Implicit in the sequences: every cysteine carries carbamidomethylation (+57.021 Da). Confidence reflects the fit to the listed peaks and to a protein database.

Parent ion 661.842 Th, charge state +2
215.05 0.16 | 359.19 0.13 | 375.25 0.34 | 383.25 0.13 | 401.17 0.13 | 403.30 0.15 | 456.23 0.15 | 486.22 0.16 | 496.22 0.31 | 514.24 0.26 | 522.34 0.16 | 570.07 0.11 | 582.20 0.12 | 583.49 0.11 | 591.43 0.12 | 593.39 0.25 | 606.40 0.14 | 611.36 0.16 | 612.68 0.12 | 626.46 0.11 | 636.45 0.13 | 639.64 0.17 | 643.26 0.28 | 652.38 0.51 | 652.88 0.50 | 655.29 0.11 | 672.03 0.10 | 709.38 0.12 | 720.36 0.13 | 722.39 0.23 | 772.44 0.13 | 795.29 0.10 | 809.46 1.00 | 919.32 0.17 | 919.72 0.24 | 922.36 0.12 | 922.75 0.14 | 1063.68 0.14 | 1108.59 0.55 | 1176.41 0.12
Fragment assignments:
y(3)	375.25
y(4)	522.34
y(5)	593.39
y(6)	722.39
y(7)	809.46
y(10)	1108.59
y(11)++	611.36
b(2)	215.05
b(4)	401.17
b(5)	514.24
b(4)-H2O	383.25
b(5)-H2O	496.22
prec-H2O++	652.38
First choice: TLDALSEAFDIK (99%)
Intensity explained: 50%; Backbone bonds with an ion: 8 of 11; Protein match: Protein kinase domain-containing protein (AB1Y20_014280, A0AB34IFU7); Neutral mass: 1321.669 Da

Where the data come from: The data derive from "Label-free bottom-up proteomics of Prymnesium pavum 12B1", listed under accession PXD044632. Source organism: Prymnesium parvum. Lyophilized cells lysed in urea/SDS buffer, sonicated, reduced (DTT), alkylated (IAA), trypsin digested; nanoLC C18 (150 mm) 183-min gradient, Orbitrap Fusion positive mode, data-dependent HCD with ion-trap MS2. Conditions of this sample: strain: 12B1; material: lyophilized cell pellet; extract: tryptic peptides (urea/SDS lysate). Protease used: trypsin. Note that the data were acquired on Orbitrap Fusion with CID fragmentation. Fragments were measured at unit resolution, so match them within 0.5 m/z.